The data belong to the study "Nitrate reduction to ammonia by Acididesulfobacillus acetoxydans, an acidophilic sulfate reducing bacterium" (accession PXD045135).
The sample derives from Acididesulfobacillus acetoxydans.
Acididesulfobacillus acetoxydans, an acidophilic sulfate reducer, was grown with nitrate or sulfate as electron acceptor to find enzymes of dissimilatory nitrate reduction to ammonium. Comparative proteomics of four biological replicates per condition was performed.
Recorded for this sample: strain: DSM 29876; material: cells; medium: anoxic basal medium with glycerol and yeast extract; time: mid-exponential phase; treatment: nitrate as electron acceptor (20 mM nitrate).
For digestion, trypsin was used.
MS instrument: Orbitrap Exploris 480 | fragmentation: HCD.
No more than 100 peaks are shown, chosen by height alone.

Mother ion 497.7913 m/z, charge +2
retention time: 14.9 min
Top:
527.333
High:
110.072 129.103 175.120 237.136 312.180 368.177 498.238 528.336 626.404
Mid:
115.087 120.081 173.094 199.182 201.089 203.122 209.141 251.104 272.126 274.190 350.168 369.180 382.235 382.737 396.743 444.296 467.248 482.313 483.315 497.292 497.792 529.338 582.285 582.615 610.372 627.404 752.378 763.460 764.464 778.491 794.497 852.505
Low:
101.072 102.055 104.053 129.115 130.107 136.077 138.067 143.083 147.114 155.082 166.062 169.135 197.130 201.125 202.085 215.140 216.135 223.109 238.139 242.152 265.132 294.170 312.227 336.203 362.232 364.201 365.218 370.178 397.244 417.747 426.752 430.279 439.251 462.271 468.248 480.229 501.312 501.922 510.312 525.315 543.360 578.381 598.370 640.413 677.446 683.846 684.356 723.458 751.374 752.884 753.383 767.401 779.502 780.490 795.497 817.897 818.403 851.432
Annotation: 101.072 is imm Q, 102.055 is imm E, 129.115 is imm R, 173.094 is a2, 175.120 is y1, 201.089 is b2, 272.126 is b3, 362.232 is y6(2+), 462.271 is y8(2+), 482.313 is y4, 483.315 is y4 13C, 497.792 is precursor(2+), 610.372 is y5, 723.458 is y6, 794.497 is y7, 795.497 is y7 13C
Sequences that fit:
* AEALQPLPR, probability 0.90
Mods: none | Precursor error: +7.4 ppm | Taxon: Acididesulfobacillus acetoxydans | Neutral mass: 993.568 Da | Order not shown by the fragments: P6-P8
Likely also present: MVHVPVVGR (2+), giving 368.177 is b3, 430.279 is y4, 467.248 is b4, 527.333 is y5, 626.404 is y6, 763.460 is y7